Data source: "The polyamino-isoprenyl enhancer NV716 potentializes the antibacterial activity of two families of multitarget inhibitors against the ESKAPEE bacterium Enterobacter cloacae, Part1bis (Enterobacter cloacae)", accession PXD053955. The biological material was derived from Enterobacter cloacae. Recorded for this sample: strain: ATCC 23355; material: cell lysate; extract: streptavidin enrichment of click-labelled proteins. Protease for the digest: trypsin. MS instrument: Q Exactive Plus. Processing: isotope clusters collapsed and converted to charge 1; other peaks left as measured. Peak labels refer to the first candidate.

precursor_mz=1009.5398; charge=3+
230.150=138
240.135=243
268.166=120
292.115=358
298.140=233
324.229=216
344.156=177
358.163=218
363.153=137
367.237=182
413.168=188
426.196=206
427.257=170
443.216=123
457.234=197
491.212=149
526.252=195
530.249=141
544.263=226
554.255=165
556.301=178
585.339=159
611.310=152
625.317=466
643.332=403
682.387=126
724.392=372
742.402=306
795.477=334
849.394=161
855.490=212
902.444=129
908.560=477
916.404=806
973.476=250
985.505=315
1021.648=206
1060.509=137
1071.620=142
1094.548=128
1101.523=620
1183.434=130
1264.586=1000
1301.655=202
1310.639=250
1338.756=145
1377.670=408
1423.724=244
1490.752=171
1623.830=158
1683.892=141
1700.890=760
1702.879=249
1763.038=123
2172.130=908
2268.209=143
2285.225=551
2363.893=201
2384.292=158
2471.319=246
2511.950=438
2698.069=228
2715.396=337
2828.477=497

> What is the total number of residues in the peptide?
Length: 29 residues.

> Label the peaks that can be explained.
292.115: y3 +SGE; 363.153: y4 +A; 491.212: y5 +Q; 916.404: y9; 1101.523: y11 +GK; 1264.586: y12 +Y; 1377.670: y13 +I; 1490.752: y14 +L; 1700.890: y16 +PL; 2172.130: y21; 2285.225: y22 +I; 2384.292: y23 +V; 2471.319: y24 +S; 2715.396: y26 +DE; 2828.477: y27 +I; 427.257: b4; 556.301: b5 +E; 643.332: b6 +S; 742.402: b7 +V; 855.490: b8 +I; 1763.038: b17; 2268.209: y22-NH3; 625.317: b6-H2O; 724.392: b7-H2O; 230.150: internal-TK; 298.140: internal-PEA; 324.229: internal-PLL; 344.156: internal-GGQT; 358.163: internal-IDE; 457.234: internal-VIDE

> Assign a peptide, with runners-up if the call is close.
VVIDESVIGGQTKPLLIYGKPEAQQASGE, high, 99%

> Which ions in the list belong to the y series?
y3, y4, y5, y9, y11, y12, y13, y14, y16, y21, y22, y23, y24, y26 and y27.